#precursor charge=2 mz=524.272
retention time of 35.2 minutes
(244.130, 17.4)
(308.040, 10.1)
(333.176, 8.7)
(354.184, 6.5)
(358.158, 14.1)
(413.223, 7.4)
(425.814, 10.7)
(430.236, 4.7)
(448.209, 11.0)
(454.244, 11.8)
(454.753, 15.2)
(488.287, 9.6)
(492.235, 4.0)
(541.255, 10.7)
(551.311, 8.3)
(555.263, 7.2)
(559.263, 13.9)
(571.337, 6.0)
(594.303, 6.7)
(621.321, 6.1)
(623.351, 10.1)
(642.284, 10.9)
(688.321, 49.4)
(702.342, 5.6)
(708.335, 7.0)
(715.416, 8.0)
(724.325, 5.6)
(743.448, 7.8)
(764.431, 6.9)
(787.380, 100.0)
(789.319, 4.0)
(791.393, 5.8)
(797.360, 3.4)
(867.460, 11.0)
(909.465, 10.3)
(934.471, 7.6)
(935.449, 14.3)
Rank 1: LFVEEPEGK
Confidence: secure, 99%
Modified residues: none
Chemical formula: C48H74N10O16
Protein match: Hydrogenase maturation factor HypA (hypA, A5FD03)
Protein positions: 62-70
Species: Flavobacterium johnsoniae
Observed mass: 1046.529 Da
Order not fixed by the main ion series: L1-F2, E7-K9
Marked peaks:
  333.176 y3
  430.236 y4
  559.263 y5
  688.321 y6
  787.380 y7
  541.255 y5-H2O
  358.158 internal VEE

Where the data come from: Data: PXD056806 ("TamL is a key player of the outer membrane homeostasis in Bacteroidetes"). Derived from Flavobacterium johnsoniae. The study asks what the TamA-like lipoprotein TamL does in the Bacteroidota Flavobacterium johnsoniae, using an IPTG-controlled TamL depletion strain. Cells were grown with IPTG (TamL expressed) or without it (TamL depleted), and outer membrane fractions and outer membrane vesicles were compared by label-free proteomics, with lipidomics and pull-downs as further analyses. Conditions of this sample: medium: CYE medium. The digestion used trypsin. Data were collected on timsTOF Pro.